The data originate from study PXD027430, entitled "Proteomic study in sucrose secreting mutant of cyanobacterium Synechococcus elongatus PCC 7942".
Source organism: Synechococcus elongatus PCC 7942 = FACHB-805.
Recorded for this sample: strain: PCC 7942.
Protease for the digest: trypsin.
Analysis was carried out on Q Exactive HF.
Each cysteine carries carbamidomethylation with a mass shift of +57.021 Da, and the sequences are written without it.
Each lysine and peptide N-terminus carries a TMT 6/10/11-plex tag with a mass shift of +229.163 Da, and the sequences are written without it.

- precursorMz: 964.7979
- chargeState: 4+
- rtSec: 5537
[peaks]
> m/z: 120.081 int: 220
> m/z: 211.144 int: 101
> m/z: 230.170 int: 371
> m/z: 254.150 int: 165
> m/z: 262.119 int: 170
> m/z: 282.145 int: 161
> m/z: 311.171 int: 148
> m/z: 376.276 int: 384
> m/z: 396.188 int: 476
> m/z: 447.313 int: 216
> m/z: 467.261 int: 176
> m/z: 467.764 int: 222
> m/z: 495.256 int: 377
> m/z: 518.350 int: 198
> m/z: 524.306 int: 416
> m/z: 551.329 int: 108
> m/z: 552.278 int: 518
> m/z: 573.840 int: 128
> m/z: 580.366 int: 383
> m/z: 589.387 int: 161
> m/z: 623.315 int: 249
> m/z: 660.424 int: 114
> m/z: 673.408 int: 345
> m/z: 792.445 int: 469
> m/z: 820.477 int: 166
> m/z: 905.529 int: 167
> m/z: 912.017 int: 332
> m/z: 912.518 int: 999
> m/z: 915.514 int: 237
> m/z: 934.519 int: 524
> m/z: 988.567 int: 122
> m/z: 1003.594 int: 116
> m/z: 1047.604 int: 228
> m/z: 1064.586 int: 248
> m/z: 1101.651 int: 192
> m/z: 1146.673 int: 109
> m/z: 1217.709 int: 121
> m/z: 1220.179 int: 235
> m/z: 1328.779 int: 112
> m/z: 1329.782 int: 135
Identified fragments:
m/z 376.276: y1
m/z 447.313: y2
m/z 518.350: y3
m/z 589.387: y4
m/z 660.424: y5
m/z 1064.586: y16^2+
m/z 1220.179: y19^2+
m/z 673.408: b4
m/z 820.477: b5
m/z 934.519: b6
m/z 1047.604: b7
m/z 1146.673: b8
m/z 1217.709: b9
m/z 120.081: imm(F)
m/z 230.170: intact tag
Assignment: LTTQFNIVALSPLTPEEQKQVEEAAAAAAK
Reliability: high
Mods: only the fixed ones
Elemental formula: C164[13C]12H290N39[15N]3O53
Theoretical neutral mass: 3855.1602 Da
Error: +0.6 ppm
Explained intensity: 35%
Cleavages seen: 13 of 29
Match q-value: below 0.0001
Observed mass: 3855.162 Da